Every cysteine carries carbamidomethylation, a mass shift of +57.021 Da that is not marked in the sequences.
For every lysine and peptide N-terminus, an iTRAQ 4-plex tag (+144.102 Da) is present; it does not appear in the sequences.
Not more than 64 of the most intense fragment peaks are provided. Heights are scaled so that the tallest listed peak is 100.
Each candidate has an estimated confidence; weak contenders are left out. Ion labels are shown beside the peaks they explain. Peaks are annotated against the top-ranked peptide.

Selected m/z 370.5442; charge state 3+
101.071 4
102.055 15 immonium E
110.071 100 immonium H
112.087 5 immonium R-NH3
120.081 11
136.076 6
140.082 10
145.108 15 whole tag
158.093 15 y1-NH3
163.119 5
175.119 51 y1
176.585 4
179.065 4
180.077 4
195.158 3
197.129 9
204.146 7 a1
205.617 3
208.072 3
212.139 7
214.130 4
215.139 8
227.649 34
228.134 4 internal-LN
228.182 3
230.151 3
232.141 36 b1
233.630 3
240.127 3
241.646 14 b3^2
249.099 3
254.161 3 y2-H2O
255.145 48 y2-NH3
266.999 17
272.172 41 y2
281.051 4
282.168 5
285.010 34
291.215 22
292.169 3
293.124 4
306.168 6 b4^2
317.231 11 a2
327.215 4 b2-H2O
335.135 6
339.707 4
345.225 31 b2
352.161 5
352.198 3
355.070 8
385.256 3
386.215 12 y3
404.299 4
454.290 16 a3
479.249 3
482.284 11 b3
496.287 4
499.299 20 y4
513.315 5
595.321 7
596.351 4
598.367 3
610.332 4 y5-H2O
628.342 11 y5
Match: SLHELNPR (99%)
Mods: only the fixed ones
Intensity explained: 63%
Backbone bonds with an ion: 7 of 7
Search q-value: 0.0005
From protein: Queuosine 5'-phosphate N-glycosylase/hydrolase (QNG1, G3X8U3)
Observed mass: 1108.611 Da

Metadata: Taxonomy: Mus musculus. Proteins were cut into peptides with trypsin. Acquired on Q Exactive.